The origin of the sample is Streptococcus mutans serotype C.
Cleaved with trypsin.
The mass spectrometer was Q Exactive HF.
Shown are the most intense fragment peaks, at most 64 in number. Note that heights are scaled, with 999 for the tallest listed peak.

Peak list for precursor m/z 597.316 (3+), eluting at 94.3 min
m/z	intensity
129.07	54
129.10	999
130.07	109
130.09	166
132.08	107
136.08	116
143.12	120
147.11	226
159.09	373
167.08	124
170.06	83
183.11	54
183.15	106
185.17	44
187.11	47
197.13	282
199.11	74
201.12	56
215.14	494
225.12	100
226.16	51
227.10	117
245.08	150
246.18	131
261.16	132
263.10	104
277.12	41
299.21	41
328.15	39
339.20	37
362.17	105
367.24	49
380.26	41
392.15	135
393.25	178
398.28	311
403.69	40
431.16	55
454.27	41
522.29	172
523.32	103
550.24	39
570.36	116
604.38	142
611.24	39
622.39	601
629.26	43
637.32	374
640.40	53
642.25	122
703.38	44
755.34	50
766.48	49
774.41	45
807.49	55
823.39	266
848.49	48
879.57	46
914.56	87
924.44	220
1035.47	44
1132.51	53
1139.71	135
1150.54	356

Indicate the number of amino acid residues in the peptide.
Length: 15 residues.

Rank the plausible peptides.
#1 ELGLKVPETWDEFVK | 0.99

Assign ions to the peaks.
m/z 147.11: y1
m/z 246.18: y2
m/z 393.25: y3
m/z 197.13: y3^2+
m/z 522.29: y4
m/z 637.32: y5
m/z 823.39: y6
m/z 924.44: y7
m/z 1150.54: y9
m/z 774.41: y13^2+
m/z 640.40: b6
m/z 129.10: y1-H2O
m/z 130.09: y1-NH3
m/z 403.69: y6-NH3^2+
m/z 1035.47: y8-H2O
m/z 225.12: b2-H2O
m/z 523.32: b5-H2O
m/z 622.39: b6-H2O
m/z 848.49: b8-H2O
m/z 215.14: a2
m/z 227.10: internal-PE
m/z 245.08: internal-DE
m/z 277.12: internal-EF
m/z 299.21: internal-GLK
m/z 328.15: internal-PET
m/z 392.15: internal-DEF
m/z 398.28: internal-GLKV
m/z 431.16: internal-WDE
m/z 454.27: internal-KVPE
m/z 629.26: internal-PETWD
m/z 159.09: imm(W)

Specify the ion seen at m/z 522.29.
The peak at m/z 522.29 comes from y4, that is, the last 4 residues (EFVK), charge 1+.

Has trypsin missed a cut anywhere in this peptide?
1 missed, following K5.

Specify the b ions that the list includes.
b6.